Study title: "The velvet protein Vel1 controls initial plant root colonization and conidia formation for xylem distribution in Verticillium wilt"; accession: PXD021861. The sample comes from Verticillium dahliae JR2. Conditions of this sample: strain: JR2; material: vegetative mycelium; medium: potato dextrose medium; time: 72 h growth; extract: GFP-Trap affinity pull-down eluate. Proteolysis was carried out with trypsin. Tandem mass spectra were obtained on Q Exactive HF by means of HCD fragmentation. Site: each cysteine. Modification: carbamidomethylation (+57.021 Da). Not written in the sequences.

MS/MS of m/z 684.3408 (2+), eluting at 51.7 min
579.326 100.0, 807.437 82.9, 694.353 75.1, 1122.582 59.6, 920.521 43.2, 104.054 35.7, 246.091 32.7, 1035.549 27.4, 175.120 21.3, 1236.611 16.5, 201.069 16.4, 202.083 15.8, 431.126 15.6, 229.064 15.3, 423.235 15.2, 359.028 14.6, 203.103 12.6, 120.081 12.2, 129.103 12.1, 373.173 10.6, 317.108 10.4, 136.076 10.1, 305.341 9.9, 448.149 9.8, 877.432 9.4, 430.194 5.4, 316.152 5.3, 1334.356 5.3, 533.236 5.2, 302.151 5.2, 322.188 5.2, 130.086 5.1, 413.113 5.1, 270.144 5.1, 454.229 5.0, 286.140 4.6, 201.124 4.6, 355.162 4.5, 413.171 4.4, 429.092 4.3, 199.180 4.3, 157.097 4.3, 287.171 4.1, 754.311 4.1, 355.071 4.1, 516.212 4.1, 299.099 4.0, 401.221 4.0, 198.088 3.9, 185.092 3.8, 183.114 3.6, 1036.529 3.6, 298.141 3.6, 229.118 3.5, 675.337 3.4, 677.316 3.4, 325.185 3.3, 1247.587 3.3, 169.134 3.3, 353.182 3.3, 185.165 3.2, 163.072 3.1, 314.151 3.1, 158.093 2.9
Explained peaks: y1 175.12 | y2 322.19 | y3 423.24 | y5 579.33 | y6 694.35 | y7 807.44 | y8 920.52 | y9 1035.55 | y10 1122.58 | b2 246.09 | b4 448.15 | y1-NH3 158.09 | b2-NH3 229.06 | b4-NH3 431.13 | precursor-H2O++ 675.34 | int(GV-CO) 129.10 | int(GV) 157.10 | int(VT-H2O) 183.11 | int(VT) 201.12 | int(NS) 202.08 | int(DL) 229.12 | int(LDG) 286.14 | int(SDL-H2O) 298.14 | int(NSD-H2O) 299.10 | int(SDL) 316.15 | int(NSD) 317.11 | int(DGVT) 373.17 | int(NSDL) 430.19 | M immonium 104.05 | F immonium 120.08
Match: MNSDLLDGVTFR
Chance of being right: 90%
Modifications: none | Chemical formula: C58H94N16O20S | Precursor error: +8.7 ppm | Share of listed intensity explained: 76% | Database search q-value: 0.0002 | Residues whose order the peaks leave open: M1-N2, G8-V9